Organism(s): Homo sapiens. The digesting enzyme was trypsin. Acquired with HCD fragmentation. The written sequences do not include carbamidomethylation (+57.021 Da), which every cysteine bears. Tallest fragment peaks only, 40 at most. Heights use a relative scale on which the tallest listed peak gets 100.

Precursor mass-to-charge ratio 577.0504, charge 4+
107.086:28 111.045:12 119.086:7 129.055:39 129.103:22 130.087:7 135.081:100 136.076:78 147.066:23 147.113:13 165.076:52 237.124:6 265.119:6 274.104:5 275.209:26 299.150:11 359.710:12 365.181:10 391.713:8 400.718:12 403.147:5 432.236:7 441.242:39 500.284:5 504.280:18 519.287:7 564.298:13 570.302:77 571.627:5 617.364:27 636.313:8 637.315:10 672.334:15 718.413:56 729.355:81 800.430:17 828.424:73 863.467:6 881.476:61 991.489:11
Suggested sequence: NYYRLRTEGDGVYTLNDKK
Probability: 90%
Molecular formula: C101H157N29O33
Theoretical neutral mass: 2304.1499 Da
Share of listed intensity explained: 47%
Protein match: Haptoglobin-related protein (HPR, P00739)
Protein positions: 55-73
Observed mass: 2304.172 Da
Explained peaks:
- y1-H2O, 129.103
- y1-NH3, 130.087
- Imm-Y, 136.076
- y1, 147.113
- int YT-CO, 237.124
- int YT, 265.119
- y2, 275.209
- y6 2+, 359.710
- int TEGD, 403.147
- y7-H2O 2+, 432.236
- y7 2+, 441.242
- int LRTE, 500.284
- y4, 504.280
- y9 2+, 519.287
- y15 3+, 570.302
- y5, 617.364
- y6, 718.413
- y7-H2O, 863.467
- y7, 881.476